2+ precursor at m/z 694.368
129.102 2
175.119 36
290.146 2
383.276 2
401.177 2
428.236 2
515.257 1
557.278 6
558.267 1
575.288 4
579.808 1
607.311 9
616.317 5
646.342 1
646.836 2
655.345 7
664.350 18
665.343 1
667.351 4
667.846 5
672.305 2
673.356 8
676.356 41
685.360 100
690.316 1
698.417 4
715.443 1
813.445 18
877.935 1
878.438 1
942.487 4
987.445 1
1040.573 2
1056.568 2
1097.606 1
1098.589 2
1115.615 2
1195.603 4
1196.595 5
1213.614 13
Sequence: LLRVSEDERDR
Estimated confidence: secure, 99%
Alternatives: -
Formula: C56H98N20O21
Monoisotopic mass: 1386.7215 Da
Cleavages seen: 6 of 10
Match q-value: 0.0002
Source protein: Isoform 6 of Tropomyosin alpha-1 chain (TPM1, P09493-6)
Neutral mass: 1386.721 Da
Peak identities:
- 175.119: y1
- 290.146: y2
- 383.276: b3
- 401.177: y6-H2O^2+
- 428.236: y3-H2O
- 557.278: y4-H2O
- 558.267: y4-NH3
- 575.288: y4
- 607.311: b10^2+
- 672.305: y5-H2O
- 685.360: precursor-H2O^2+
- 690.316: y5
- 698.417: b6
- 813.445: b7
- 942.487: b8
- 987.445: y8-H2O
- 1098.589: b9
- 1195.603: b10-H2O
- 1196.595: b10-NH3
- 1213.614: b10

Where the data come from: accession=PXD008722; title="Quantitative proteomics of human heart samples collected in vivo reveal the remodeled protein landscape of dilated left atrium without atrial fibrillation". Source organism: Homo sapiens. Experimental condition: material: right atrium biopsy; clinical group: mitral valve regurgitation; fraction: 11. The proteins were cleaved with trypsin. These are HCD spectra acquired on Q Exactive.